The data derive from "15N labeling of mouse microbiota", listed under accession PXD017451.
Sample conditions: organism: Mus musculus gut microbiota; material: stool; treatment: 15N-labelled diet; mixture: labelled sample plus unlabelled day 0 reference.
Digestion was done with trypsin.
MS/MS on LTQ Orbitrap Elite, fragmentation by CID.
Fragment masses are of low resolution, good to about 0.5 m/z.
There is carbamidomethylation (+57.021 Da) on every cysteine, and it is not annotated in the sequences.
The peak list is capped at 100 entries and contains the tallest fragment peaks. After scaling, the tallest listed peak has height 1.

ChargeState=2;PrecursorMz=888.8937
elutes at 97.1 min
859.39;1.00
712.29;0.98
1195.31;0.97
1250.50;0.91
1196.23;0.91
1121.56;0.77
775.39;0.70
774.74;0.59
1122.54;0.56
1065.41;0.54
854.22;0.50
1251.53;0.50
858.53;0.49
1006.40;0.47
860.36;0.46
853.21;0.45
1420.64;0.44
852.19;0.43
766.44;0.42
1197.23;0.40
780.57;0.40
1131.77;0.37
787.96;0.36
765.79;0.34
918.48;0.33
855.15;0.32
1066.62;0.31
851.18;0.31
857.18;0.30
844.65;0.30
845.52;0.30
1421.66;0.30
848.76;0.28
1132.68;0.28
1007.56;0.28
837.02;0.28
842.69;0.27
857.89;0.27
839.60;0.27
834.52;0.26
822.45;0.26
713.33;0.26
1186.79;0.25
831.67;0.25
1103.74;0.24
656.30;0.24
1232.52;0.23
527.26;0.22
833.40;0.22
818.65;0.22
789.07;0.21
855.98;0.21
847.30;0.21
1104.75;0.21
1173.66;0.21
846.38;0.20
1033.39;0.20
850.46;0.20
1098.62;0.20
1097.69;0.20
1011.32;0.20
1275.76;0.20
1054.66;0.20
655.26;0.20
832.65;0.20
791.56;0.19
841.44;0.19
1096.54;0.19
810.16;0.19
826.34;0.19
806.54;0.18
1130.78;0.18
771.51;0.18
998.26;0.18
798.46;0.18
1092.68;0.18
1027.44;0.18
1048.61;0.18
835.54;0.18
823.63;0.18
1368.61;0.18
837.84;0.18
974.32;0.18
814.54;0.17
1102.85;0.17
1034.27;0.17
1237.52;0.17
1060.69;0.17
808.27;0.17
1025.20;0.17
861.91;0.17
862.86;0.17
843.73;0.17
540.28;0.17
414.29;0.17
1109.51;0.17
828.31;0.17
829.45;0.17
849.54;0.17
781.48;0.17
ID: DIQGLEDFFGDMDFK
Confidence in the match: firm, 99%
Modifications: none | Share of listed intensity explained: 30% | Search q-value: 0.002
Peak annotations: 540.28 y4+; 655.26 y5+; 712.29 y6+; 859.39 y7+; 1006.40 y8+; 1121.56 y9+; 1250.50 y10+; 1420.64 y12+; 414.29 b4+; 527.26 b5+; 656.30 b6+; 771.51 b7+; 918.48 b8+; 1065.41 b9+; 1237.52 b11+; 1368.61 b12+; 1232.52 y10-H2O+; 713.33 y6+ isotope; 860.36 y7+ isotope; 1007.56 y8+ isotope; 1251.53 y10+ isotope; 1421.66 y12+ isotope